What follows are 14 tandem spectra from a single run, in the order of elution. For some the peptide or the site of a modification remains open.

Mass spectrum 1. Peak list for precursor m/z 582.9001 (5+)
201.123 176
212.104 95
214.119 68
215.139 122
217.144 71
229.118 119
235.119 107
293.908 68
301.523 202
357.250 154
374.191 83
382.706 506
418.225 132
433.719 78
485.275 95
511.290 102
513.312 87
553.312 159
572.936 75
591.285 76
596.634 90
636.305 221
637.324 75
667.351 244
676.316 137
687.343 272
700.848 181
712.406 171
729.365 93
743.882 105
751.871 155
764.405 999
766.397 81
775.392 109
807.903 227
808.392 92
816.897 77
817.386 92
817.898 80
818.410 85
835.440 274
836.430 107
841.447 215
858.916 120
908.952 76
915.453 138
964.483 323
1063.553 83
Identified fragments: 553.312: y4, 667.351: y5, 764.405: y6, 382.706: y6^2+, 835.440: y7, 418.225: y7^2+, 964.483: y8, 1063.553: y9, 215.139: b2, 687.343: b13^2+, 743.882: b14^2+, 807.903: b15^2+, 374.191: y6-NH3^2+, 818.410: y7-NH3, 817.898: y14-NH3^2+, 915.453: b17-NH3^2+, 201.123: int. TV, 212.104: int. PN, 229.118: int. DI, 235.119: int. HP, 591.285: int. PHDIQ
Proposed sequence: ITSAGLKESHPHDIQMTVEAPNYSRK via the M+1 peak
Confidence: 90%
Mods: none
Chemical formula: C125H201N37O41S
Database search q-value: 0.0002

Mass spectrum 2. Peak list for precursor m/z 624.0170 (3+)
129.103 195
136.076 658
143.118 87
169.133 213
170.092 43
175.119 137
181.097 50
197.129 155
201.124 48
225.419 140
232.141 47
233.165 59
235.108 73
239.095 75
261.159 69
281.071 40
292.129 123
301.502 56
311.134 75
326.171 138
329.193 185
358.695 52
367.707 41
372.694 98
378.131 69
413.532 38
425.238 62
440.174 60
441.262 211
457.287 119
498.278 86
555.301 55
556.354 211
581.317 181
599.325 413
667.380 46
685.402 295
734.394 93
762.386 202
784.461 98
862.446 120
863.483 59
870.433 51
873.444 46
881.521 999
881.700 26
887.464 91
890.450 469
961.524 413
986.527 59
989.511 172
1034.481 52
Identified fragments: 175.119: y1, 232.141: y2, 329.193: y3, 457.287: y4, 556.354: y5, 685.402: y6, 784.461: y7, 881.521: y8, 441.262: y8^2+, 498.278: b5, 599.325: b6, 762.386: b7, 890.450: b8, 989.511: b9, 667.380: y6-H2O, 581.317: b6-H2O, 372.694: b7-H2O^2+, 734.394: a7, 862.446: a8, 961.524: a9, 169.133: int. VP-CO, 197.129: int. VP, 292.129: int. YQ, 326.171: int. PVE, 425.238: int. VPVE, 136.076: imm(Y)
Proposed sequence: [+57.0215]-RVGGATYQVPVEVKPGR
Confidence: 70%

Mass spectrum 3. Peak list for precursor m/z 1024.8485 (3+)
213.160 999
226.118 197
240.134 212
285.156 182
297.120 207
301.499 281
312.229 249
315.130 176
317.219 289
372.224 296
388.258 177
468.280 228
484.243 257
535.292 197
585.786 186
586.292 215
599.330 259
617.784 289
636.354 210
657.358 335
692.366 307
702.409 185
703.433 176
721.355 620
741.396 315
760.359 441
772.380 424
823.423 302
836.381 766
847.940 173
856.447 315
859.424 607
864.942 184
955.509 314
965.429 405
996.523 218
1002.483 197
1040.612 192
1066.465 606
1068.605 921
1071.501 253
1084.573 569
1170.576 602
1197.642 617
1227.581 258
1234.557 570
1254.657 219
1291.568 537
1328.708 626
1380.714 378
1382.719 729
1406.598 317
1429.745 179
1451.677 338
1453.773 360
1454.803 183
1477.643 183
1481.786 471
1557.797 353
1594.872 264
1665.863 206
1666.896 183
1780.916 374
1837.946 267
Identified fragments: 317.219: y3, 388.258: y4, 535.292: y5, 721.355: y7, 836.381: y8, 965.429: y9, 1066.465: y10, 1234.557: y12, 617.784: y12^2+, 1291.568: y13, 1406.598: y14, 1477.643: y15, 1002.483: y20^2+, 213.160: b2, 312.229: b3, 856.447: b8, 955.509: b9, 1068.605: b10, 1197.642: b11, 599.330: b11^2+, 1254.657: b12, 1382.719: b13, 1481.786: b14, 741.396: b14^2+, 1594.872: b15, 1780.916: b17, 1837.946: b18, 657.358: y7-CH4SO, 772.380: y8-CH4SO, 585.786: y12-CH4SO^2+, 1227.581: y13-CH4SO, 1040.612: a10, 226.118: int. GPA, 285.156: int. GQV, 297.120: int. EGQ-H2O, 315.130: int. EGQ, 586.292: y12-CH4SO^2+ iso1
Proposed sequence: VIVSEGDRVIEGQVLADGPATEN[+0.9840]GEM[+15.9949]ALGK via the M+1 peak
Confidence: 90%
Mods: deamidation on N23 and oxidation on M26
Chemical formula: C129H215N35O49S

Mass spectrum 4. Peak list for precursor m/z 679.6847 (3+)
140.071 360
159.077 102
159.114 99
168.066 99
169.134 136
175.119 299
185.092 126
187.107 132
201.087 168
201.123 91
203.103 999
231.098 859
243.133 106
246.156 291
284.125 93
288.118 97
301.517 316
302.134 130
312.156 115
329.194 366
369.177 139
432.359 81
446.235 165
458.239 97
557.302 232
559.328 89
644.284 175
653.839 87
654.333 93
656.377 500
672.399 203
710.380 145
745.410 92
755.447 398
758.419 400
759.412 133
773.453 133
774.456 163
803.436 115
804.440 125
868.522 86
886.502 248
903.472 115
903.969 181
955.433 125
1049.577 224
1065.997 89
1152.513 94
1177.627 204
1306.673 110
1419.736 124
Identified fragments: 175.119: y1, 246.156: y2, 446.235: y4, 559.328: y5, 758.419: y7, 886.502: y8, 1049.577: y9, 1177.627: y10, 1306.673: y11, 653.839: y11^2+, 1419.736: y12, 710.380: y12^2+, 803.436: y14^2+, 903.472: y16^2+, 231.098: b2, 302.134: b3, 284.125: b3-H2O, 203.103: a2, 159.114: int. SV-CO, 187.107: int. SV, 201.087: int. EA, 243.133: int. LE, 288.118: int. AES, 903.969: y16^2+ iso1
Proposed sequence: TEAESVLEQYKAQLAEAR via the M+1 peak
Confidence: 99%
Mods: none
Chemical formula: C87H142N24O32
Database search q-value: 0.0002

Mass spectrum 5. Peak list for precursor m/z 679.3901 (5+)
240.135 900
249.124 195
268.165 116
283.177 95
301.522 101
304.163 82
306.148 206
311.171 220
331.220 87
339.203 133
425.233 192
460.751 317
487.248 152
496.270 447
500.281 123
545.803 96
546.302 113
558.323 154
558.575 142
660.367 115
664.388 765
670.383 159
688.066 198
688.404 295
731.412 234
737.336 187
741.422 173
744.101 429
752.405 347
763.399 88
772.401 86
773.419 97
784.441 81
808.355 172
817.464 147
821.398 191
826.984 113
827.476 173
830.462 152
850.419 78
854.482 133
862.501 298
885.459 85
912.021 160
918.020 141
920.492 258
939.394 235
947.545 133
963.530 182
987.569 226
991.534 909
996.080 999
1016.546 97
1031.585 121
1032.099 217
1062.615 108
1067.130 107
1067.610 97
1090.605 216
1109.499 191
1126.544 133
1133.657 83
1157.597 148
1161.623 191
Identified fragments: 826.984: y15^2+, 862.501: y16^2+, 912.021: y17^2+, 947.545: y18^2+, 996.080: y19^2+, 664.388: y19^3+, 1031.585: y20^2+, 688.066: y20^3+, 1067.130: y21^2+, 744.101: y22^3+, 752.405: b7, 425.233: b8^2+, 920.492: b9, 460.751: b9^2+, 991.534: b10, 496.270: b10^2+, 1090.605: b11, 545.803: b11^2+, 1161.623: b12, 987.569: y19-NH3^2+, 240.135: int. APA, 268.165: int. VAP, 311.171: int. APAA, 339.203: int. PAAV, 546.302: b11^2+ iso1, 688.404: y20^3+ iso1
Proposed sequence: AVQRPEAPAAVAPAAPAVATVTAQAERVPLRGVR via the M+2 peak
Confidence: 90%
Mods: none
Chemical formula: C148H252N48O43
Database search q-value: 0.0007

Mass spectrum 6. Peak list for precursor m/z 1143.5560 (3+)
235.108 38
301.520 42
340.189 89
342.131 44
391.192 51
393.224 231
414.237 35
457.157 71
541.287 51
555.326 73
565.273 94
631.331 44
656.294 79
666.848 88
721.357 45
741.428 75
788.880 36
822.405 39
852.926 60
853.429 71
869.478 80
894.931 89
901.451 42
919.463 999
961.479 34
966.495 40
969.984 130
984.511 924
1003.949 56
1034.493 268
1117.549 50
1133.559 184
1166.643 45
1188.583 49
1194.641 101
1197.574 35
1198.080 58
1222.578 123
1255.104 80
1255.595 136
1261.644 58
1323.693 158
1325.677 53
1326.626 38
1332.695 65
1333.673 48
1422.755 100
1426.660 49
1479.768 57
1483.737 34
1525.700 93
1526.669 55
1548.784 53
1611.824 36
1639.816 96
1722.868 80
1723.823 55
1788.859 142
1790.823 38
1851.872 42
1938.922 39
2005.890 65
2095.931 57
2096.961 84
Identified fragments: 393.224: y3, 565.273: y5, 721.357: y7, 822.405: y8, 919.463: y9, 1034.493: y10, 1133.559: y11, 1261.644: y12, 631.331: y12^2+, 1332.695: y13, 666.848: y13^2+, 788.880: y15^2+, 1788.859: y17, 894.931: y17^2+, 2005.890: y19, 1222.578: y23^2+, 555.326: b5, 741.428: b7, 869.478: b9, 984.511: b10, 541.287: b11^2+, 1194.641: b12, 1323.693: b13, 1422.755: b14, 1479.768: b15, 1639.816: b16, 1851.872: b18, 2095.931: b20, 1197.574: b23^2+, 1255.104: b24^2+, 901.451: y9-H2O, 966.495: b10-H2O, 1188.583: b23-H2O^2+, 1611.824: a16, 340.189: int. PIE, 342.131: int. PDE, 414.237: int. DAKV, 457.157: int. PDED, 1198.080: b23^2+ iso1, 1255.595: b24^2+ iso1
Proposed sequence: GVRIESVGADPIEVGC[+57.0215]PDEDAKVDPTGVGDAFR via the M+1 peak
Confidence: 99%
Mods: carbamidomethylation on C16
Chemical formula: C145H231N41O53S
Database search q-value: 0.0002

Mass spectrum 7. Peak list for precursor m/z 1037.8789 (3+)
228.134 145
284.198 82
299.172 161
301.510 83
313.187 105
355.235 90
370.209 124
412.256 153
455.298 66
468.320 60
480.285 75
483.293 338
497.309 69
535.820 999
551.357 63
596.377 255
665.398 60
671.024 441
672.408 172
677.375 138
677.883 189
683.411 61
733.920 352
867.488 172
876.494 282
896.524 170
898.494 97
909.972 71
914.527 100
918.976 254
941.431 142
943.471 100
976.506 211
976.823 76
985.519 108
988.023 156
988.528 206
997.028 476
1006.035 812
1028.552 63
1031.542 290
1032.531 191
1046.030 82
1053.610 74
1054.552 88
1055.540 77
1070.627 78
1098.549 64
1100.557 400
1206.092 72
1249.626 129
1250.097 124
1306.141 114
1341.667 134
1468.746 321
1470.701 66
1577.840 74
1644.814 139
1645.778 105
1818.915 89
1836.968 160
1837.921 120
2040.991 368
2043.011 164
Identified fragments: 672.408: y6, 914.527: y8, 1070.627: y9, 535.820: y9^2+, 677.375: y12^2+, 733.920: y13^2+, 876.494: y15^2+, 1006.035: y18^2+, 284.198: b3, 412.256: b4, 483.293: b5, 596.377: b6, 683.411: b7, 898.494: b9, 985.519: b10, 1100.557: b11, 2040.991: b20, 1468.746: b28^2+, 896.524: y8-H2O, 1053.610: y9-NH3, 867.488: y15-H2O^2+, 997.028: y18-H2O^2+, 1054.552: y19-H2O^2+, 1098.549: y20-NH3^2+, 1206.092: y22-NH3^2+, 1249.626: y23-NH3^2+, 1306.141: y24-NH3^2+, 1341.667: y25-NH3^2+, 665.398: b7-H2O, 1837.921: b18-NH3, 455.298: a5, 1031.542: prec-H2O^3+, 228.134: int. VQ, 299.172: int. AVQ, 313.187: int. QAL, 370.209: int. AVQA
Proposed sequence: LAVQALSSQSN[+0.9840]GSDREIPADRLEVAVLDR via the M+1 peak
Confidence: 90%
Mods: deamidation on N11
Chemical formula: C130H220N40O48

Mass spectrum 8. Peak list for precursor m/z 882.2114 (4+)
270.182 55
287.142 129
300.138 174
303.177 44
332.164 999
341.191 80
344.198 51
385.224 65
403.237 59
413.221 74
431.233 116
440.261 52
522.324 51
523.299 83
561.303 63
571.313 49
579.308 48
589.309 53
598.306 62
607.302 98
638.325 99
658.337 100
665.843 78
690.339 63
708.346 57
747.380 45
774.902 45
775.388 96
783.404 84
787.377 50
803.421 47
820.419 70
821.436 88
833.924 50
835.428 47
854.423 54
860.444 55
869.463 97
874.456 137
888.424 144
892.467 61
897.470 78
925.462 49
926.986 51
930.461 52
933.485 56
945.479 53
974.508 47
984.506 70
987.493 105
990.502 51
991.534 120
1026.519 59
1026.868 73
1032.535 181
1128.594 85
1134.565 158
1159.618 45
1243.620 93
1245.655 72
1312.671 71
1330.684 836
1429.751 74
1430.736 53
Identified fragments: 341.191: y3, 440.261: y4, 658.337: y6, 787.377: y7, 888.424: y8, 987.493: y9, 1134.565: y10, 1330.684: y12, 665.843: y12^2+, 1429.751: y13, 926.986: y17^2+, 984.506: y18^2+, 1032.535: y29^3+, 332.164: b3, 431.233: b4, 1312.671: y12-H2O, 774.902: y14-H2O^2+, 413.221: b4-H2O, 403.237: a4, 300.138: int. PAM, 344.198: int. MIV, 607.302: int. PAMLGH
Proposed sequence: SMIVPAMLGHTIAVHN[+0.9840]GKTHVPVFVTESMVGHK
Confidence: 85%
Mods: deamidation on N16
Chemical formula: C157H253N43O43S3
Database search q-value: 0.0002

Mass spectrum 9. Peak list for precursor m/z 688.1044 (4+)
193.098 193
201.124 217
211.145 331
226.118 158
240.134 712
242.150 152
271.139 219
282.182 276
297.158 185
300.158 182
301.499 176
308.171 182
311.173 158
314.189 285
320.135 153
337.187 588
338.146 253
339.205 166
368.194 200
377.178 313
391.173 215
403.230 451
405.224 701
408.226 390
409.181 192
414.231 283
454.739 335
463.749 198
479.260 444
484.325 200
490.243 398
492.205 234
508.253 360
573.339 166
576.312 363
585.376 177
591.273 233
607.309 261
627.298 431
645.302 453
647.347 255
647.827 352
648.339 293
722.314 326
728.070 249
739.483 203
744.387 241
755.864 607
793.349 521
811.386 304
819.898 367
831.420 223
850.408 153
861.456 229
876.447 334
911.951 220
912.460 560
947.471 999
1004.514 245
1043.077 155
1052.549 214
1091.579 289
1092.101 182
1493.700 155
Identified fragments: 403.230: y3, 454.739: y7^2+, 647.827: y10^2+, 755.864: y12^2+, 819.898: y13^2+, 876.447: y14^2+, 911.951: y15^2+, 947.471: y16^2+, 1052.549: y18^2+, 338.146: b3, 409.181: b4, 508.253: b5, 645.302: b6, 463.749: b9^2+, 744.387: b20^3+, 1004.514: y8-NH3, 1493.700: y12-NH3, 811.386: y13-NH3^2+, 320.135: b3-H2O, 391.173: b4-H2O, 490.243: b5-H2O, 627.298: b6-H2O, 912.460: b17-NH3^2+, 201.124: int. SL, 211.145: int. PI, 242.150: int. LQ, 282.182: int. PIA, 308.171: int. HAV, 405.224: int. AVHP
Proposed sequence: EAHAVHPIAALQSEWSLFSRDVER via the M+1 peak
Confidence: 99%
Mods: none
Chemical formula: C122H186N36O37
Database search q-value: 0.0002

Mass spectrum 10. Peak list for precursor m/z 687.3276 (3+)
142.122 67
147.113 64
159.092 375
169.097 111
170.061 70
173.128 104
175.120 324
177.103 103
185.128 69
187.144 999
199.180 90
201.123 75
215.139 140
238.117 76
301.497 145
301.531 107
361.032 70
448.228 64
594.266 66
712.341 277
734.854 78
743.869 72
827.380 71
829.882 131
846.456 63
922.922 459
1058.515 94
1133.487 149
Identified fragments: 175.120: y1, 448.228: y3, 712.341: y5, 827.380: y6, 743.869: y11^2+, 829.882: y13^2+, 922.922: y14^2+, 215.139: b2, 594.266: y4-NH3, 734.854: y11-H2O^2+, 187.144: a2, 159.092: imm(W)
Proposed sequence: TIWGDDQRFLDTYWSR via the M+1 peak
Confidence: 90%
Mods: none
Chemical formula: C94H131N25O28
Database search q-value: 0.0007

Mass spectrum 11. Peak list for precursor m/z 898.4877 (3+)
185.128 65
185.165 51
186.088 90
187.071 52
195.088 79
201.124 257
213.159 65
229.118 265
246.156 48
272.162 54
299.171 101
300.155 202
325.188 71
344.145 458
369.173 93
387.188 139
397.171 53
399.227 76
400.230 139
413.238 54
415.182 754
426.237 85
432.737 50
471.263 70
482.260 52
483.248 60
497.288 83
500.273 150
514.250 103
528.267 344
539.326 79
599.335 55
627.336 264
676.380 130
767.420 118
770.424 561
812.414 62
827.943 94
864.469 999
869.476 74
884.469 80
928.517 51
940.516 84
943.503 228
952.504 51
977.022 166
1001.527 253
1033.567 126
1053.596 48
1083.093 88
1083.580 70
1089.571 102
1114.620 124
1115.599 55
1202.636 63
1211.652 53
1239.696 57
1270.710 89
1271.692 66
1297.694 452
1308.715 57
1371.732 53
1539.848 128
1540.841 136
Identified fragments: 400.230: y4, 471.263: y5, 599.335: y6, 767.420: y8, 864.469: y9, 432.737: y9^2+, 1001.527: y10, 1114.620: y11, 1270.710: y13, 1371.732: y14, 1539.848: y16, 770.424: y16^2+, 827.943: y17^2+, 884.469: y18^2+, 977.022: y20^2+, 1033.567: y21^2+, 1083.093: y22^2+, 229.118: b2, 344.145: b3, 415.182: b4, 528.267: b5, 627.336: b6, 397.171: b4-H2O, 201.124: a2, 387.188: a4, 500.273: a5, 185.128: int. AI, 185.165: int. IV-CO, 186.088: int. GQ, 187.071: int. DA, 213.159: int. IV, 299.171: int. IGQ, 300.155: int. LDA, 399.227: int. DAIV, 413.238: int. LDAI, 426.237: int. PATGV, 1540.841: y16 iso1
Proposed sequence: DLDAIVIGQLDPATGVIHPPAQAPAGR via the M+1 peak
Confidence: 99%
Mods: none
Chemical formula: C119H194N34O37
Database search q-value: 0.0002

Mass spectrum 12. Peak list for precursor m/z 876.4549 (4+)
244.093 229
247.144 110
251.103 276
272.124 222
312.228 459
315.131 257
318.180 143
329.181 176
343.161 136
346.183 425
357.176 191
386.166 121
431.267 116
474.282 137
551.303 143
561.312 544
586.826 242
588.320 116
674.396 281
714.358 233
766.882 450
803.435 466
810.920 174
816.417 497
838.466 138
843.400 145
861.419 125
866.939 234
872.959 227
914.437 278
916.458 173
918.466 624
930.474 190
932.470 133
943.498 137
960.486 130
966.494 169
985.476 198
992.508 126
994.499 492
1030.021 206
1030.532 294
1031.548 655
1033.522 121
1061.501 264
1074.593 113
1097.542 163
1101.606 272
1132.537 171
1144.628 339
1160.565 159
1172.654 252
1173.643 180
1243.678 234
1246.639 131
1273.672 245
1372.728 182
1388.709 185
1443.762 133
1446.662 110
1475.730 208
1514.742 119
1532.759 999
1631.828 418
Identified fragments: 346.183: y3, 474.282: y4, 561.312: y5, 674.396: y6, 918.466: y8, 1031.548: y9, 1144.628: y10, 1273.672: y11, 1388.709: y12, 1475.730: y13, 1532.759: y14, 766.882: y14^2+, 1631.828: y15, 816.417: y15^2+, 872.959: y16^2+, 930.474: y17^2+, 994.499: y19^2+, 1030.021: y20^2+, 312.228: b3, 803.435: b8, 1101.606: b11, 551.303: b11^2+, 1172.654: b12, 586.826: b12^2+, 1243.678: b13, 1372.728: b14, 1443.762: b15, 1514.742: b31^2+, 244.093: int. GAD, 247.144: int. VF, 272.124: int. AAE, 315.131: int. AGAD, 318.180: int. VFA, 343.161: int. AAAE, 357.176: int. GADI, 431.267: int. LVFA
Proposed sequence: VLVFATGDRAAAAEAAGADIVGSDELIDEISKGNR via the M+1 peak
Confidence: 99%
Mods: none
Chemical formula: C149H245N43O54
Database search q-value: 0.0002

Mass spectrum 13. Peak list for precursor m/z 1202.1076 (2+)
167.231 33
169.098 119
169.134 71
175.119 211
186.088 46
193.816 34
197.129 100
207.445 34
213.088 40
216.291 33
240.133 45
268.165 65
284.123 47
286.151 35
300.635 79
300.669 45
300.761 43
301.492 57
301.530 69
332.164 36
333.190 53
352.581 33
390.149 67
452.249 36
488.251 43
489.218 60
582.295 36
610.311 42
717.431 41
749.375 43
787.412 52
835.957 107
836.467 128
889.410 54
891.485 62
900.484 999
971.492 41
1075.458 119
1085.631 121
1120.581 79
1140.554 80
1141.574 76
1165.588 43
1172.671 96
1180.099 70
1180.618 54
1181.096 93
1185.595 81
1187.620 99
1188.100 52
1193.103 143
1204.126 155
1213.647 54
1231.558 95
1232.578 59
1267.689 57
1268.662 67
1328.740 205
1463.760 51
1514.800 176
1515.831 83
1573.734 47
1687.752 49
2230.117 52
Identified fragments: 175.119: y1, 333.190: y3, 717.431: y7, 1085.631: y11, 1172.671: y12, 1328.740: y14, 1514.800: y16, 835.957: y17^2+, 900.484: y18^2+, 390.149: b3, 489.218: b4, 1075.458: b9, 1231.558: b11, 891.485: y18-H2O^2+, 1193.103: prec-H2O^2+, 286.151: int. ER
Proposed sequence: C[+39.9949]FVVDERGEGVSPSAITALVASR
Confidence: 70%

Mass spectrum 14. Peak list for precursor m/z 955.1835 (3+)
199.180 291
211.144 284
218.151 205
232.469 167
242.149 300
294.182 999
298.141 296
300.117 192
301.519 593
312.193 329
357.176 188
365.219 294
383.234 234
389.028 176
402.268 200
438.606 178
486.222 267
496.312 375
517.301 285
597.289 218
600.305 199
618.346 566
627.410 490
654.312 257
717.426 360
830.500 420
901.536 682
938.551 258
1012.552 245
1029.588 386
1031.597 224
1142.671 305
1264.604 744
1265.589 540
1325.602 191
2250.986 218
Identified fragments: 218.151: y2, 402.268: y4, 517.301: y5, 618.346: y6, 717.426: y7, 830.500: y8, 901.536: y9, 1029.588: y10, 1142.671: y11, 1012.552: y10-NH3, 199.180: a2
Proposed sequence: LLDDAAYEKVN[+0.9840]AVSTQIQALVTDALAK via the M+2 peak
Confidence: 55%
Could also be: LLDDAAYEKVNAVSTQIQALVTDALAK via the M+3 peak, 25%; LLDDAAYEKVNAVSTQ[+0.9840]IQALVTDALAK via the M+2 peak, 10%

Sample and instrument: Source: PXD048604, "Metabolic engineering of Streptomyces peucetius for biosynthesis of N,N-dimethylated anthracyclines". Sample from Streptomyces peucetius subsp. caesius. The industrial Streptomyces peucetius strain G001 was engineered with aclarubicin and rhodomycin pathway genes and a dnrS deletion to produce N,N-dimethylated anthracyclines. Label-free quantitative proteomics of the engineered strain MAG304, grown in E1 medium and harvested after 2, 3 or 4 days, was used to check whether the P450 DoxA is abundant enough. Biomass lysed in SDS buffer, chloroform-methanol precipitation, RapiGest, DTT/iodoacetamide, trypsin digestion, StageTip C18 desalting; nanoLC (HSS T3 C18) on Q Exactive HF, positive DDA, MaxQuant LFQ. The proteins had been digested by trypsin. Precursors were fragmented using HCD; instrument: Q Exactive HF.